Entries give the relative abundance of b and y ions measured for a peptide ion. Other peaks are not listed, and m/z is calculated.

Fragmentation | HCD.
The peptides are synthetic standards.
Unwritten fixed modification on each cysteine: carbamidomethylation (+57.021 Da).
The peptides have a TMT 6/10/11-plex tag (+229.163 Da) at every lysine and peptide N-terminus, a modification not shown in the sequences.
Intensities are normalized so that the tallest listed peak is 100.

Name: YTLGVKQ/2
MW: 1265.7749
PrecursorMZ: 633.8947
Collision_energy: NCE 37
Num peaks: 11
393.234 98 b_1
494.281 76 b_2
504.334 100 y_2
560.860 73 b_6++
603.403 17 y_3
607.365 50 b_3
660.424 99 y_4
664.387 69 b_4
763.455 60 b_5
773.508 51 y_5
874.556 75 y_6

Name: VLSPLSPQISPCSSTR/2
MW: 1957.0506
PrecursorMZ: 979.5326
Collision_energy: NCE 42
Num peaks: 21
175.119 16 y_1
276.167 6 y_2
329.239 100 b_1
363.199 5 y_3
442.323 52 b_2
450.231 6 y_4
529.355 41 b_3
610.261 1 y_5
707.314 14 y_6
739.492 11 b_5
794.346 9 y_7
826.524 12 b_6
907.430 5 y_8
1035.489 2 y_9
1051.635 3 b_8
1132.542 13 y_10
1219.574 6 y_11
1332.658 2 y_12
1429.710 8 y_13
1516.742 3 y_14
1629.827 3 y_15

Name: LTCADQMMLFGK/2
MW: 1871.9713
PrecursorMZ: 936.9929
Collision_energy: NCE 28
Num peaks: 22
343.254 53 b_1
376.276 30 y_1
433.297 68 y_2
444.302 27 b_2
580.366 50 y_3
604.333 16 b_3
675.370 21 b_4
693.450 31 y_4
790.397 100 b_5
824.490 29 y_5
918.455 24 b_6
955.531 18 y_6
1049.496 27 b_7
1083.589 66 y_7
1180.536 36 b_8
1198.616 16 y_8
1269.653 12 y_9
1293.620 28 b_9
1429.684 16 y_10
1440.689 26 b_10
1497.710 8 b_11
1530.732 33 y_11

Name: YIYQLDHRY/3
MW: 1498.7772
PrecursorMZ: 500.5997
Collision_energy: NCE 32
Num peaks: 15
182.081 16 y_1
238.124 8 y_3++
295.638 5 y_4++
338.182 5 y_2
352.180 4 y_5++
393.234 33 b_1
475.241 85 y_3
506.318 100 b_2
590.268 32 y_4
669.381 60 b_3
703.352 30 y_5
797.440 23 b_4
831.411 14 y_6
994.474 2 y_7
1025.551 3 b_6